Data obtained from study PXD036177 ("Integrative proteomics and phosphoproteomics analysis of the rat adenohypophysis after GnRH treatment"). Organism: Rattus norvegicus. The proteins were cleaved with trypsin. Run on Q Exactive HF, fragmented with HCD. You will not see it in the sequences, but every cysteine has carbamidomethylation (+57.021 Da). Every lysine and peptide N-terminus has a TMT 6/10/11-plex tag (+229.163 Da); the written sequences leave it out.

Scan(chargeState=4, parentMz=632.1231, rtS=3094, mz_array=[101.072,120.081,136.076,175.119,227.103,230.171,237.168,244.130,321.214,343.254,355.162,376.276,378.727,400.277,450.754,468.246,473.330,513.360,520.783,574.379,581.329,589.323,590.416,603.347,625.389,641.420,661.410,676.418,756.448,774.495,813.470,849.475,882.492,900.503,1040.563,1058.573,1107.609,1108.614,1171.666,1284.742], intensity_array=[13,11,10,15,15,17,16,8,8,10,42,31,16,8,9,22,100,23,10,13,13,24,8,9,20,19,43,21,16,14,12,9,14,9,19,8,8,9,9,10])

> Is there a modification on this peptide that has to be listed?
None.

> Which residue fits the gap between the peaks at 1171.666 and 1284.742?
The interval measures 113.076 and matches leucine or isoleucine (L/I), residue mass 113.084.

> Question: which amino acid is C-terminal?
Lysine (K)

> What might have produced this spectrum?
LGLQDGSASLLPEQLLSTPK
Conf.: almost certain

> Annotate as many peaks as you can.
473.330 y_2 | 661.410 y_4 | 355.162 int. PEQ | 376.276 y_1 | 513.360 b_3 | 468.246 int. LPEQ | 1040.563 b_9-H2O | 641.420 b_4 | 230.171 intact tag | 237.168 y_2²⁺ | 756.448 b_5 | 227.103 int. PE | 774.495 y_5 | 882.492 b_7-H2O | 574.379 y_3 | 581.329 int. PEQLL | 101.072 immonium Q | 813.470 b_6 | 1284.742 b_11 | 343.254 b_1 | 900.503 b_7 | 1171.666 b_10 | 1058.573 b_9 | 400.277 b_2